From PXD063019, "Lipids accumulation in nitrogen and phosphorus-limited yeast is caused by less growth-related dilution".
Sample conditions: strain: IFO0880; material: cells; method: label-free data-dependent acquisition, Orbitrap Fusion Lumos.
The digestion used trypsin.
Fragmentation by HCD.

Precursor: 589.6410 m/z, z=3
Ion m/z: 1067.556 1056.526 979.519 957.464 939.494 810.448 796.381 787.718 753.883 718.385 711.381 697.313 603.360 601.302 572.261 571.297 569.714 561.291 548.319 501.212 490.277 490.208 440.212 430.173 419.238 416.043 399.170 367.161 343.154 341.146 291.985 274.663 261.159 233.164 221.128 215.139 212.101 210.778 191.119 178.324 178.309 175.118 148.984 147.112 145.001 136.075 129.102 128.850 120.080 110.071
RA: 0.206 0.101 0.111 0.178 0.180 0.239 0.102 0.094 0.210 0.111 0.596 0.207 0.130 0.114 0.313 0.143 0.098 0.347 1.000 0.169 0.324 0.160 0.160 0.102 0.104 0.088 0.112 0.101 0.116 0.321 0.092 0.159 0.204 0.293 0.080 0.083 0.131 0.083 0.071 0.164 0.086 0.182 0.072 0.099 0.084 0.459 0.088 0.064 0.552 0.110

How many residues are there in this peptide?
14 residues in total.

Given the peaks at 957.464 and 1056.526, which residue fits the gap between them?
Delta = 99.062; match: valine (V) (residue mass 99.068).

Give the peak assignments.
* 175.118 = y1
* 548.319 = y4
* 274.663 = y4(2+)
* 711.381 = y5
* 810.448 = y6
* 939.494 = y7
* 1067.556 = y8
* 753.883 = y12(2+)
* 261.159 = b2
* 601.302 = b5
* 957.464 = b8
* 1056.526 = b9
* 233.164 = a2
* 212.101 = internal PN
* 341.146 = internal PNE
* 440.212 = internal PNEV
* 697.313 = internal PNEVQE
* 120.080 = immonium F
* 136.075 = immonium Y

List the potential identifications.
IFPNEVQEVYPYLR (very high, 99%)

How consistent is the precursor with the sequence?
The deviation from the calculated m/z of 589.6419 is -1.6 ppm.

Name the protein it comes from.
RHTO0S05e06348g1_1 (RHTO0S_05e06348g, A0A061AZ67, Rhodotorula toruloides), residues 203 to 216; the same sequence is also encoded elsewhere (other genes: 2).

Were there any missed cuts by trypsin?
It has none.

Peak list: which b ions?
b2, b5, b8 and b9.